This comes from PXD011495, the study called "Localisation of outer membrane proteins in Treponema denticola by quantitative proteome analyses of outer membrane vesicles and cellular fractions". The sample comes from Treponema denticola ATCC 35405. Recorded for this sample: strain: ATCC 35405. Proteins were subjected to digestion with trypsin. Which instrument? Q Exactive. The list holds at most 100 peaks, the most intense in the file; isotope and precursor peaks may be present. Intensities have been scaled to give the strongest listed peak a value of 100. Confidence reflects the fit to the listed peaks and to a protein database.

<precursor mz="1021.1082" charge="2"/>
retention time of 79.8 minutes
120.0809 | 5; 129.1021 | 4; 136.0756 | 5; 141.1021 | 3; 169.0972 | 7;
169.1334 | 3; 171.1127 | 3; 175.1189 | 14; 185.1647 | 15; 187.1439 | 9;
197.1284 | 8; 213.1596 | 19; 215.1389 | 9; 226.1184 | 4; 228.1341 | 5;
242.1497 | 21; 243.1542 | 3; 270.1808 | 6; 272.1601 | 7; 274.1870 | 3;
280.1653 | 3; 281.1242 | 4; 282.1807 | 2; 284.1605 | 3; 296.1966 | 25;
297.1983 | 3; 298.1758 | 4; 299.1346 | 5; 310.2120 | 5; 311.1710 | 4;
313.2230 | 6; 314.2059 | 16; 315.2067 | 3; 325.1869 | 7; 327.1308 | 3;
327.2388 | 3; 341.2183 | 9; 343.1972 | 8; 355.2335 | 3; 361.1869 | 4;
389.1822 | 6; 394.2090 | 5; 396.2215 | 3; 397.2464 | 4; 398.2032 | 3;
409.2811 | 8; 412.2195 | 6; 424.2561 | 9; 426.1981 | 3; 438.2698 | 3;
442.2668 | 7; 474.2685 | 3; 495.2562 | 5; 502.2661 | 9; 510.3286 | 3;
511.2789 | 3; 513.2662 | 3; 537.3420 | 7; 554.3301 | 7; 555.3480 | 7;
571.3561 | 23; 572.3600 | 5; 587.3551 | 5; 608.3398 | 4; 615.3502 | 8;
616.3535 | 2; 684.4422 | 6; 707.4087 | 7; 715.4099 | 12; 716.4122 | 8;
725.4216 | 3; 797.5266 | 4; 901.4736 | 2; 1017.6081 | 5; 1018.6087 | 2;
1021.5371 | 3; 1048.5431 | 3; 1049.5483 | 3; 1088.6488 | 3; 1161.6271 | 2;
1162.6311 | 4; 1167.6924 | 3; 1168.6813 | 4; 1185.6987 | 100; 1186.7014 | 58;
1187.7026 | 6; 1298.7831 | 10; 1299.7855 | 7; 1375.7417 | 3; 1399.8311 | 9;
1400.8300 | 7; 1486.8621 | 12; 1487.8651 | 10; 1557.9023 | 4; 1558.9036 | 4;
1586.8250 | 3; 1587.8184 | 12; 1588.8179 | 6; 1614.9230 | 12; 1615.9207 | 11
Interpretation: VITIGASTIPAGYLLPSIVR - confident
Calculated mass: 2040.1983 Da
Mass error: +1.7 ppm
Protein match: Transcriptional regulator, LysR family (TDE_0400, Q73QP3)
Protein's organism: Treponema denticola
Residues the ladder does not order: V1-I2, G12-Y13, P16-I18
Labelled peaks: 1185.6987 [y11], 1186.7014 [y11 isotope], 296.1966 [b3-H2O], 571.3561 [y5], 242.1497 [internal IGA], 213.1596 [b2], 314.2059 [b3], 185.1647 [a2], 175.1189 [y1], 1614.9230 [y16], 1486.8621 [y14], 1615.9207 [y16 isotope], 1298.7831 [y12], 1487.8651 [y14 isotope], 502.2661 [internal PAGYL], 215.1389 [internal IT], 1399.8311 [y13], 187.1439 [internal IT-CO], 197.1284 [internal IT-H2O], 409.2811 [b4-H2O], 615.3502 [internal PAGYLL], 343.1972 [internal TIGA], 554.3301 [y5-NH3], 1299.7855 [y12 isotope], 537.3420 [b6-H2O], 272.1601 [internal TIG], 555.3480 [b6], 1400.8300 [y13 isotope], 169.0972 [internal PA], 389.1822 [internal PAGY], 1187.7026 [y11 2nd isotope], 684.4422 [y6], 1017.6081 [y9], 136.0756 [immonium Y], 572.3600 [y5 isotope], 1557.9023 [y15], 298.1758 [internal LPS], 226.1184 [internal PAG], 1558.9036 [y15 isotope], 397.2464 [internal PSIV], 1168.6813 [y11-NH3], 797.5266 [y7], 171.1127 [internal IG], 315.2067 [b3 isotope], 141.1021 [internal PA-CO], 1088.6488 [y10], 1167.6924 [y11-H2O], 274.1870 [y2], 243.1542 [internal IGA isotope], 297.1983 [b3-H2O isotope], 280.1653 [internal LPS-H2O], 725.4216 [b8-H2O], 616.3535 [internal PAGYLL isotope], 282.1807 [internal IPA], 1018.6087 [y9 isotope]